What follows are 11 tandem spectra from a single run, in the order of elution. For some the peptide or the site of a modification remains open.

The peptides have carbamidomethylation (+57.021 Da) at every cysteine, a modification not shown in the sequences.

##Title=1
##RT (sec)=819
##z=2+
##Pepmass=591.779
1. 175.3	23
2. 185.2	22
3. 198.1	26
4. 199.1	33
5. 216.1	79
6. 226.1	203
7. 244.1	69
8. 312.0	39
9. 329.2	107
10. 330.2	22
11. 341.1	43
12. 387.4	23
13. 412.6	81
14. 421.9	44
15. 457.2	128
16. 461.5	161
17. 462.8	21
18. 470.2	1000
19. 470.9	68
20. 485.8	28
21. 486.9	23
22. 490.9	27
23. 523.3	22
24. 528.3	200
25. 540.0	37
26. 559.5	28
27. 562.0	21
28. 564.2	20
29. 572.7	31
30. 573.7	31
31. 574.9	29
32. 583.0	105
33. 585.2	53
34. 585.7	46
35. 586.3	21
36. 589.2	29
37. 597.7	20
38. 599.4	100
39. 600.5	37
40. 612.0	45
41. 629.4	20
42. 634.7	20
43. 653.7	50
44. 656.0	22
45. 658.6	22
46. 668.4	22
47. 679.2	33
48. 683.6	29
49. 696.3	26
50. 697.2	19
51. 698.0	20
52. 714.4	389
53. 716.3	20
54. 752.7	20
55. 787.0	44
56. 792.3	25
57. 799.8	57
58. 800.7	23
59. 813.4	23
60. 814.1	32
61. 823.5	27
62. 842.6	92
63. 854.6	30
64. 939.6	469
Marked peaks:
470.2 → y10++
939.6 → y10
714.4 → y8
226.1 → b2-H2O
528.3 → y6
457.2 → y5
329.2 → y3
583.0 → prec-H2O++
599.4 → y7
842.6 → y9
216.1 → a2
244.1 → b2
341.1 → b3
600.5 → y7 13C
696.3 → y8-H2O
175.3 → y1
Rank 1: NEPQN[Deamidated]AAGAPGR 98%
Modified residues: deamidation on N5
Precursor neutral mass: 1181.543 Da

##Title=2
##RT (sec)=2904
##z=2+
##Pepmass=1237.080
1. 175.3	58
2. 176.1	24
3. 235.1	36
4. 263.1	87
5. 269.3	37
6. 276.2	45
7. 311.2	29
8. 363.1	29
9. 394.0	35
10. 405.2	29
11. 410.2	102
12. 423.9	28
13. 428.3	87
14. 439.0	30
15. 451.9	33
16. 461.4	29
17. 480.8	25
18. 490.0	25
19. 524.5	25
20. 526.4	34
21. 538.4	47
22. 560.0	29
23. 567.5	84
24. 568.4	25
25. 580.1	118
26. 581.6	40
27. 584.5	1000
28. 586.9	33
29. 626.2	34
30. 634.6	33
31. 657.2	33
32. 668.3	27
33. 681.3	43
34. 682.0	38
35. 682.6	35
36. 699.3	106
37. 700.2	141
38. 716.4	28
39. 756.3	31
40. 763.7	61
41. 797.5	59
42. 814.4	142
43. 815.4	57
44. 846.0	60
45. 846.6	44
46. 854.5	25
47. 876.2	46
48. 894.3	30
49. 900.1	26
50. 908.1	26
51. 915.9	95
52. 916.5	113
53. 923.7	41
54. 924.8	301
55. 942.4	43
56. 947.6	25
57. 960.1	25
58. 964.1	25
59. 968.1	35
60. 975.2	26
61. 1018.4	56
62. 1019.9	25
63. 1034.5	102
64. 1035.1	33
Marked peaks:
584.5 → y5
924.8 → y20++
814.4 → y7
699.3 → y6
410.2 → b3
263.1 → b2
567.5 → y5-NH3
175.3 → y1
815.4 → y7 13C
1018.4 → b10
538.4 → b4
681.3 → y6-H2O
235.1 → a2
568.4 → y5-NH3 13C
947.6 → b9
Rank 1: VYFQSPPGAAGEGPGGADDDGPVRR via the M+1 peak 99%
Modified residues: none
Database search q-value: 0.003
Precursor neutral mass: 2472.145 Da (M+1 peak)

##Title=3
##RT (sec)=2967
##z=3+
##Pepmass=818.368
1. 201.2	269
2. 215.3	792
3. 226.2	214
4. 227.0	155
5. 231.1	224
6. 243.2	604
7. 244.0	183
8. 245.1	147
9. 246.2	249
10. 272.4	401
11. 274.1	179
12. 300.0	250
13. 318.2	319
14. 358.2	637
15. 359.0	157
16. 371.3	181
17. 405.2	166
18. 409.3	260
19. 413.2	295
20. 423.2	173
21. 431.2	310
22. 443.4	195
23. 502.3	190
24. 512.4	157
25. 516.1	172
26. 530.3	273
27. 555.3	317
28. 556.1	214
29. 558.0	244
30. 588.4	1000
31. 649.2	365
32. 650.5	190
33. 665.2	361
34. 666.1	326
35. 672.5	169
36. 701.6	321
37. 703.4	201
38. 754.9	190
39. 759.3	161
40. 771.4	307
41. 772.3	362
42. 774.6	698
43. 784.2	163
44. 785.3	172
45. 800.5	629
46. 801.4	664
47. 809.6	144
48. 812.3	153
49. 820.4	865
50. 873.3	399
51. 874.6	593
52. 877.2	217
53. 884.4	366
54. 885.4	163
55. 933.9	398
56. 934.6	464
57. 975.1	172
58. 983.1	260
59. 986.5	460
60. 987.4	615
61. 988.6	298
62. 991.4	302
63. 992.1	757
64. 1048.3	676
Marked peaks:
215.3 → a2
1048.3 → y17++
358.2 → b3
243.2 → b2
933.9 → y15++
884.4 → y7
555.3 → y9++
771.4 → y6
991.4 → y16++
409.3 → y3
246.2 → y2
877.2 → y14++
754.9 → y12++
785.3 → b13++
672.5 → b11++
885.4 → y7 13C
359.0 → b3 13C
Rank 1: IEDIDNEDRENPQLCSDYVK via the M+1 peak 85%; or IEDIDN[Deamidated]EDRENPQLCSDYVK 10%
Deamidation and a 13C precursor both add about 1 Da.
Modified residues: only the fixed ones
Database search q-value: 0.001
Precursor neutral mass: 2452.082 Da (M+1 peak)

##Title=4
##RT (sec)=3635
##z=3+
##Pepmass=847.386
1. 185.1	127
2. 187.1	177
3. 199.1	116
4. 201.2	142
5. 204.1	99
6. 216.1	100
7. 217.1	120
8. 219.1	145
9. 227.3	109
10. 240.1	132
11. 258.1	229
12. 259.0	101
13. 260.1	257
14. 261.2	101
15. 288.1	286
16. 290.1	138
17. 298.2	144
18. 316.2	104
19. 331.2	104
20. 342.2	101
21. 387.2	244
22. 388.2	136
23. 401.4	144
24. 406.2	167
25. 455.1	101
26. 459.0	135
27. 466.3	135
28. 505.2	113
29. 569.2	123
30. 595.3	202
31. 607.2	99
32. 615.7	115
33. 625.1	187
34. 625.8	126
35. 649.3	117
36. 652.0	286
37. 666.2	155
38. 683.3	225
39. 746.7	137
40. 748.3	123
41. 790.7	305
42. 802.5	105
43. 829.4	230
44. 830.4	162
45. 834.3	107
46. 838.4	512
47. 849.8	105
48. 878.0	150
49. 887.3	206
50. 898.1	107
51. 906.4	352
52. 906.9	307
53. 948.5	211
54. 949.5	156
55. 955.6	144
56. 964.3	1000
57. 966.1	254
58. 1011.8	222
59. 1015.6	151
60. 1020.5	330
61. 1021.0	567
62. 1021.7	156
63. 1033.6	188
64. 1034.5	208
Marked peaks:
964.3 → y16++
906.4 → y15++
1020.5 → y17++
288.1 → a3
387.2 → b4
887.3 → y6
187.1 → b2
1015.6 → y7
878.0 → y14++
298.2 → b3-H2O or y4++
466.3 → y3
316.2 → b3
Rank 1: VSEALLDGSFGNCSSQYEEYRK via the M+1 peak 99%
Modified residues: only the fixed ones
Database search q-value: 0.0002
Precursor neutral mass: 2539.136 Da (M+1 peak)

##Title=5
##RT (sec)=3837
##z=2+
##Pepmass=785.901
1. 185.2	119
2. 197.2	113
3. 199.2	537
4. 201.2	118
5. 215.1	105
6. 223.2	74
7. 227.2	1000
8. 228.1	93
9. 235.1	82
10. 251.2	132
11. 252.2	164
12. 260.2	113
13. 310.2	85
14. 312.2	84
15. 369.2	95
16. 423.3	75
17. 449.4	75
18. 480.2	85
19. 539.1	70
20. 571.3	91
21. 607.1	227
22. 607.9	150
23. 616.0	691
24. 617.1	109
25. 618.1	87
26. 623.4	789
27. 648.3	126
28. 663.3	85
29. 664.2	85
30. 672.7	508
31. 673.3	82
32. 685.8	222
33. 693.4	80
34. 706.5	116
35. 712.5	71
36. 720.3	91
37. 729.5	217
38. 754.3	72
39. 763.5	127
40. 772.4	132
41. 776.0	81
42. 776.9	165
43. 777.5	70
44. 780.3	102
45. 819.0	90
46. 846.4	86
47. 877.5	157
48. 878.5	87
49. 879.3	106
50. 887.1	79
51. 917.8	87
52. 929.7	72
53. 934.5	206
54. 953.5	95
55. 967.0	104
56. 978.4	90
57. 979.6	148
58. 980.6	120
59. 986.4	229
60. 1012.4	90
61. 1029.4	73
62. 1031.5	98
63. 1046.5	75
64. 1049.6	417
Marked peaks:
227.2 → b2
623.4 → y12++
199.2 → a2
672.7 → y13++
1049.6 → y10
729.5 → y14++
934.5 → y9
776.9 → prec-H2O++
877.5 → y8
763.5 → y7
648.3 → y6
260.2 → y2
1031.5 → y10-H2O
878.5 → y8 13C
423.3 → b4
Rank 1: LLVPVN[Deamidated]GNDSADDLK 98%
Modified residues: deamidation on N6
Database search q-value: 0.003
Precursor neutral mass: 1569.787 Da

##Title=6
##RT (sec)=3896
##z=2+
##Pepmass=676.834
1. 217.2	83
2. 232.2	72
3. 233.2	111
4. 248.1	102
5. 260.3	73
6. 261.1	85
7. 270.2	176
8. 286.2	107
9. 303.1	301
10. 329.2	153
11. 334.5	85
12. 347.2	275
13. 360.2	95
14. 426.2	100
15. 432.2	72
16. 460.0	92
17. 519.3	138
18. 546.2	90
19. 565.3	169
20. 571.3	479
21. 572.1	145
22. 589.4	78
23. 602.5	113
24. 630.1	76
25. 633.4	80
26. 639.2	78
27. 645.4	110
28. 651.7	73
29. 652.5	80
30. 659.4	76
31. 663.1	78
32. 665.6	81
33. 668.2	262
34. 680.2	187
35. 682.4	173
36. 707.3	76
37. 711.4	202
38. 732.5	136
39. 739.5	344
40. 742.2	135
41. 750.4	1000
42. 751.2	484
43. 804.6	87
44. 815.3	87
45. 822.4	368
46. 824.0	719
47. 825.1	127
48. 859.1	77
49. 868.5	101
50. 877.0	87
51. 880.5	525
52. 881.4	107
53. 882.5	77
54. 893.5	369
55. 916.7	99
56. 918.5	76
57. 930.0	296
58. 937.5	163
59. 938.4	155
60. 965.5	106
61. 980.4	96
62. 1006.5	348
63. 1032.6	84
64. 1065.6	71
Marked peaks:
893.5 → y9
822.4 → y8
1006.5 → y10
347.2 → b3
680.2 → y6
565.3 → y5
329.2 → b3-H2O
602.5 → b6
248.1 → b2
432.2 → a4
232.2 → y2
Rank 1: CSVLAAAN[Deamidated]SVFGR 99%
Modified residues: deamidation on N8
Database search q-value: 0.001
Precursor neutral mass: 1351.653 Da

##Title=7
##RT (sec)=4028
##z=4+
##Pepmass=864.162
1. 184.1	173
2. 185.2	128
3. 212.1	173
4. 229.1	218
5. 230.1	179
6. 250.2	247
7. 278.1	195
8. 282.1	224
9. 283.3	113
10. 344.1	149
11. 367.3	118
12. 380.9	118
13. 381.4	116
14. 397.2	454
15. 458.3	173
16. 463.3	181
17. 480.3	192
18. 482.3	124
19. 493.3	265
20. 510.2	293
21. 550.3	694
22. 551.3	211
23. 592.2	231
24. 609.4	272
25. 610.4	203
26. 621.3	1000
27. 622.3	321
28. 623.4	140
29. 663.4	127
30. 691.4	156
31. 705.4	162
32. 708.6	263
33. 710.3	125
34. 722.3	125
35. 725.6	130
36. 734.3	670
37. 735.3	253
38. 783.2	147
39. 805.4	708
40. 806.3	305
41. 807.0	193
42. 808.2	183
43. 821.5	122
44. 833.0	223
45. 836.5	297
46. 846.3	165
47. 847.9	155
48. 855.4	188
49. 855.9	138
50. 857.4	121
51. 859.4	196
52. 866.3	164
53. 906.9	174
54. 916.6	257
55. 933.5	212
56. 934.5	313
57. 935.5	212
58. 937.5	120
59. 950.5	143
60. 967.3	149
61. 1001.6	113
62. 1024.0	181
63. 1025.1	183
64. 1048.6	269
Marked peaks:
621.3 → y5
805.4 → y7
550.3 → y4
734.3 → y6
397.2 → b4
622.3 → y5 13C
806.3 → y7 13C
510.2 → b5
609.4 → b6
493.3 → b5-NH3
735.3 → y6 13C
229.1 → b2
933.5 → y8
551.3 → y4 13C
1025.1 → y18++
463.3 → y3
212.1 → b2-NH3
691.4 → b7-NH3
482.3 → a5
821.5 → b8
Rank 1: NNPAIVVIGNN[Deamidated]GQINYDHQNDGATQALASCQR 55%; or NNPAIVVIGN[Deamidated]NGQINYDHQNDGATQALASCQR 10%; or NNPAIVVIGNNGQINYDHQN[Deamidated]DGATQALASCQR 10%; or NNPAIVVIGNNGQIN[Deamidated]YDHQNDGATQALASCQR 5%
These differ only in where the modification sits.
Precursor neutral mass: 3452.619 Da

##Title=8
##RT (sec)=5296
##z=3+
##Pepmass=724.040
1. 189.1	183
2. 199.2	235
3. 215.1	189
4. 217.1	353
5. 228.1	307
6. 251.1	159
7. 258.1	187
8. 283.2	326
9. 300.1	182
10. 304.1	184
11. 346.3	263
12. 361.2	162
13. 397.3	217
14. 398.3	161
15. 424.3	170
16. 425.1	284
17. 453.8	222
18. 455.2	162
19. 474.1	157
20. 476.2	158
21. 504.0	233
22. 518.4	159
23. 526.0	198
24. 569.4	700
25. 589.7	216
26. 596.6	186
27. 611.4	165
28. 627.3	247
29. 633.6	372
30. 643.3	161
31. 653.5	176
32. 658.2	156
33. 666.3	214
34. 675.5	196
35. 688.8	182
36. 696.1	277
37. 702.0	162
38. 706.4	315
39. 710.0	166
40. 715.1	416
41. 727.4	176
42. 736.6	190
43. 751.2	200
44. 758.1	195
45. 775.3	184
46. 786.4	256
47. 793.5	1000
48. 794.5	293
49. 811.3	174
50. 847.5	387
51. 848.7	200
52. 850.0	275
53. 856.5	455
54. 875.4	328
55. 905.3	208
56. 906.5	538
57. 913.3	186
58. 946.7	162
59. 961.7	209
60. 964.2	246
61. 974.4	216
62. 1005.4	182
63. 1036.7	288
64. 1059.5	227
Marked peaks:
793.5 → y7 or b7
906.5 → b8
1036.7 → y9
453.8 → b8++
397.3 → b7++ or y7++
905.3 → b16++
736.6 → y6
1005.4 → b9
361.2 → y3
251.1 → b2
476.2 → y4
Rank 1: LHDIN[Deamidated]AQLVEDQGFLDTLK 75%; or LHDINAQ[Deamidated]LVEDQGFLDTLK 15%
These differ only in where the modification sits.
Precursor neutral mass: 2169.098 Da

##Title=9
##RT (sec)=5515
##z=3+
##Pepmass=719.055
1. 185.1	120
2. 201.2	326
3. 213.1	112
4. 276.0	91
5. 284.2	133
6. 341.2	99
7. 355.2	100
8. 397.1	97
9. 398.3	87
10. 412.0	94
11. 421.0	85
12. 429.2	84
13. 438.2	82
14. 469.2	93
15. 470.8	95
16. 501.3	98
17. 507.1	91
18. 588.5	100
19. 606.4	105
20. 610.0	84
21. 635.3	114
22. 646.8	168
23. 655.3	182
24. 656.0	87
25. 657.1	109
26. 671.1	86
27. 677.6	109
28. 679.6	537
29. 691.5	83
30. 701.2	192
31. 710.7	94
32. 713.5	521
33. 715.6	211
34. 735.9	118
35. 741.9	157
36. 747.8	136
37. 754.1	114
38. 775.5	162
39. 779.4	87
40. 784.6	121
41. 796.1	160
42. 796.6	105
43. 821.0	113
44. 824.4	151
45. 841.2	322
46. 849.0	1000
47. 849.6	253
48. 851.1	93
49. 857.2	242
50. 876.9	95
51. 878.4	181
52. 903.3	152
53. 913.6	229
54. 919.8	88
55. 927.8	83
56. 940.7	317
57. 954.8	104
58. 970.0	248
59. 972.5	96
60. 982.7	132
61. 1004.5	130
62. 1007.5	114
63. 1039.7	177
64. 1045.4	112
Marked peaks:
713.5 → b14-H2O++
841.2 → y15++
940.7 → y8
824.4 → b9-H2O
284.2 → y2
397.1 → y3 or b4-H2O
Rank 1: Q[Deamidated]DVAGALSVEEITELLSLHK via the M+2 peak 35%; or QDVAGALSVEEITELLSLHK via the M+3 peak 10%
Deamidation and a 13C precursor both add about 1 Da.
Precursor neutral mass: 2154.143 Da (M+2 peak)

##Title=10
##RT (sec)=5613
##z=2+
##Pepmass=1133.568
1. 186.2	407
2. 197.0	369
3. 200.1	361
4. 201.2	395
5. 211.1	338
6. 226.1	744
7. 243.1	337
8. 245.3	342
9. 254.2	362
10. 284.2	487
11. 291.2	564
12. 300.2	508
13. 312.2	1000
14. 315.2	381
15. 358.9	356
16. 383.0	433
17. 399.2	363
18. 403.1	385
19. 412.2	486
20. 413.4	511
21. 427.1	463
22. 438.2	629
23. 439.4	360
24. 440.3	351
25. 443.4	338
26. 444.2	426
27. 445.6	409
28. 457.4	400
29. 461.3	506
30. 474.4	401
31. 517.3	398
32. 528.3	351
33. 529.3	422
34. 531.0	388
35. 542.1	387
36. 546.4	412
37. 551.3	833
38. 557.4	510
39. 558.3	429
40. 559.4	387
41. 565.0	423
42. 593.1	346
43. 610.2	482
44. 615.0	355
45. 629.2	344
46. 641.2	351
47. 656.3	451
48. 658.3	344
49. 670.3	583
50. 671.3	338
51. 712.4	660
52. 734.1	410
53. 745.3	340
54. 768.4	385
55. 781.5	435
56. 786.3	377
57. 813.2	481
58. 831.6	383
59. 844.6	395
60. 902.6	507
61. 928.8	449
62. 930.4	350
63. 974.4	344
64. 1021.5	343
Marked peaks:
551.3 → y5
438.2 → y4
291.2 → y3
300.2 → a3
781.5 → y7
529.3 → b6
768.4 → b8-H2O
786.3 → b8
Rank 1: VPMGSGQEAAVAVTWTEIFSGK via the M+1 peak 75%
Precursor neutral mass: 2265.121 Da (M+1 peak)

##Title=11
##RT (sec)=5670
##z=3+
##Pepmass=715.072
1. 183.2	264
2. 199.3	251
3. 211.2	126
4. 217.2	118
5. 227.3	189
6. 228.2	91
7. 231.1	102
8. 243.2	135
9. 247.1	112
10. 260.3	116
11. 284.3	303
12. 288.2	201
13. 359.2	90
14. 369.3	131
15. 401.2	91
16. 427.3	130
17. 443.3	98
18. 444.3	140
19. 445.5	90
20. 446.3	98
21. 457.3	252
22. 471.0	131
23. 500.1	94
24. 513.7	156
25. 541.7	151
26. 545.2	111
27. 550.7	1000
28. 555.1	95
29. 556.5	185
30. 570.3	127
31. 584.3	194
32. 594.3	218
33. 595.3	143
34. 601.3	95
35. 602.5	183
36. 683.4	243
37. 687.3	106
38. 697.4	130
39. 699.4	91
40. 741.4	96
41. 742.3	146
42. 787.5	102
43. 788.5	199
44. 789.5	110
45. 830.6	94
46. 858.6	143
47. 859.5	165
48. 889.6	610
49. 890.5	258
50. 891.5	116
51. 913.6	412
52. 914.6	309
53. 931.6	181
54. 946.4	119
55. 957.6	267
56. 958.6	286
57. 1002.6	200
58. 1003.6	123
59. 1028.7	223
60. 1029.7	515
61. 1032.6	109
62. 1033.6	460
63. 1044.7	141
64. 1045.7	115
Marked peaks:
550.7 → y10++
889.6 → y8
913.6 → b9-H2O
914.6 → b9-H2O 13C
958.6 → y18++
890.5 → y8 13C
683.4 → b7
1002.6 → y9
788.5 → y7
584.3 → b6
931.6 → b9
1044.7 → b10
243.2 → y2-NH3
1003.6 → y9 13C
260.3 → y2
1045.7 → b10 13C
789.5 → y7 13C
446.3 → y4
359.2 → y3
Rank 1: LNGQ[Deamidated]GLVFTLPLTDQVSVIK 55%; or LN[Deamidated]GQGLVFTLPLTDQVSVIK 40%
These differ only in where the modification sits.
Precursor neutral mass: 2142.194 Da

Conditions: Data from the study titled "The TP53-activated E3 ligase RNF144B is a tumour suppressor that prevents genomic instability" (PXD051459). The analysed material came from Mus musculus. The study asks which proteins the TP53 target E3 ubiquitin ligase RNF144B controls during suppression of transformation. Oncogene-expressing (E1A and HRas G12V) mouse embryonic fibroblasts carrying a control shRNA against Renilla luciferase or an shRNA against Rnf144b were compared by label-free steady-state proteomics in three biological replicates each. Conditions of this sample: material: oncogene-expressing (E1A, HRas G12V) mouse embryonic fibroblasts; genotype: Rnf144b knockdown (shRNA); medium: DMEM with 10% FBS. The proteins were cleaved with trypsin. The spectra come from Orbitrap Eclipse, and fragmentation was by HCD. Fragment masses are of low resolution, good to about 0.5 m/z.